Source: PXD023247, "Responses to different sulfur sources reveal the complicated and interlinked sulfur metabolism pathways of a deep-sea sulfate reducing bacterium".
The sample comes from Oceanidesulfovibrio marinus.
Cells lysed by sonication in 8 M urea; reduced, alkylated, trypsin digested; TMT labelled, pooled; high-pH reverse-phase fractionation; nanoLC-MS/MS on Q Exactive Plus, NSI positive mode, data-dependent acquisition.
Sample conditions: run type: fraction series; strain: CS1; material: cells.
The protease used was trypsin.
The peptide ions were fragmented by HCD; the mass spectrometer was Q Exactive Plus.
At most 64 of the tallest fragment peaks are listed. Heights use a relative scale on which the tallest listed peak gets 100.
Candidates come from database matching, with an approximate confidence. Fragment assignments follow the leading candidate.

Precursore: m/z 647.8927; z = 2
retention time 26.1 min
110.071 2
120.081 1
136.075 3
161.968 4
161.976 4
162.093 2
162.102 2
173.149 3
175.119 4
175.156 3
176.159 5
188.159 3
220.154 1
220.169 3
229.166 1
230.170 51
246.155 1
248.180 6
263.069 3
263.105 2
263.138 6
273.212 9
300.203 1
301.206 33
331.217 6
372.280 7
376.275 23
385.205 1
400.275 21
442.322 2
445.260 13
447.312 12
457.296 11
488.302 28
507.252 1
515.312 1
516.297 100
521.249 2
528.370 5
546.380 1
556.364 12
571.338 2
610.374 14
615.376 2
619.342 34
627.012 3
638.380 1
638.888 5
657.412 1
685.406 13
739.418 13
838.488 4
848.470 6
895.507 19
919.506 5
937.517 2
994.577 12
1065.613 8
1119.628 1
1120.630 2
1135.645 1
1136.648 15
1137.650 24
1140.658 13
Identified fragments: {"376.275": "y1", "447.312": "y2", "610.374": "y3", "739.418": "y4", "838.488": "y5", "895.507": "y6", "994.577": "y7", "301.206": "b1", "400.275": "b2", "457.296": "b3", "556.364": "b4", "685.406": "b5", "848.470": "b6", "919.506": "b7", "273.212": "a1", "372.280": "a2", "528.370": "a4", "657.412": "a5", "638.888": "precursor-H2O(2+)", "385.205": "internal VGVE", "136.075": "immonium Y", "230.170": "cleaved tag"}
Putative IDs: {"(+229.16)-AVGVEYAK(+229.16)": "secure, 99%"}
Modified residues: a TMT 6/10/11-plex tag on the N-terminus and a TMT 6/10/11-plex tag on K8
Molecular formula: C54[13C]8H101N11[15N]2O16
Share of listed intensity explained: 47%
Bonds covered: 7 of 7